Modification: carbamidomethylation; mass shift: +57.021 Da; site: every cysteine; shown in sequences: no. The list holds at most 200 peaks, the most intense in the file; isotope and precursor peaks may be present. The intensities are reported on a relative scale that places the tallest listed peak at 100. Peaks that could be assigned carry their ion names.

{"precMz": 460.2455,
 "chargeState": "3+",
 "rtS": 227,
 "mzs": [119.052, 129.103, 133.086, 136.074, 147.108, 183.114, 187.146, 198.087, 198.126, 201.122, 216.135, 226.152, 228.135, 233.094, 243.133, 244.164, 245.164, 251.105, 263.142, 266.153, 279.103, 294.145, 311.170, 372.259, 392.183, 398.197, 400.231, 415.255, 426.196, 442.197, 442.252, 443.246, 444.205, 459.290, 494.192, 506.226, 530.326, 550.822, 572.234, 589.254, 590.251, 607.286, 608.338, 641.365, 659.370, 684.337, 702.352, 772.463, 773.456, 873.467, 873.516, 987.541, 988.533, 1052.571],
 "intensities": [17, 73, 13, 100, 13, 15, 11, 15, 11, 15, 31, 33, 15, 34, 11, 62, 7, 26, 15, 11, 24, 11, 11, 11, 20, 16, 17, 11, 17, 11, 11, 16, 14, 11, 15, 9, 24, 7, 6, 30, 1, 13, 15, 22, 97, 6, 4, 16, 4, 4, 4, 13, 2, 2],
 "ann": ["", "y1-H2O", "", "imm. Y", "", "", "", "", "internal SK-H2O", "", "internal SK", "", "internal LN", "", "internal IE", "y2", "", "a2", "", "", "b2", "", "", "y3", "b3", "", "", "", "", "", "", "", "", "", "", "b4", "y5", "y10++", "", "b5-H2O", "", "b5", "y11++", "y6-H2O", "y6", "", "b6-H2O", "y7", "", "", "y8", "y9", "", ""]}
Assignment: YDLNTIEASKPK
Estimated probability: 0.99
Formula: C61H99N15O21; Mass error: +0.5 ppm; Share of listed intensity explained: 62%; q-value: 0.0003; Observed mass: 1377.715 Da; Residues the ladder does not order: A8-S9, P11-K12

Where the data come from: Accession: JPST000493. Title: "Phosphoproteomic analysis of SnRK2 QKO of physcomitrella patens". Sample conditions: organism: Physcomitrella patens. The proteins underwent trypsin digestion. Acquisition instrument: TripleTOF 5600.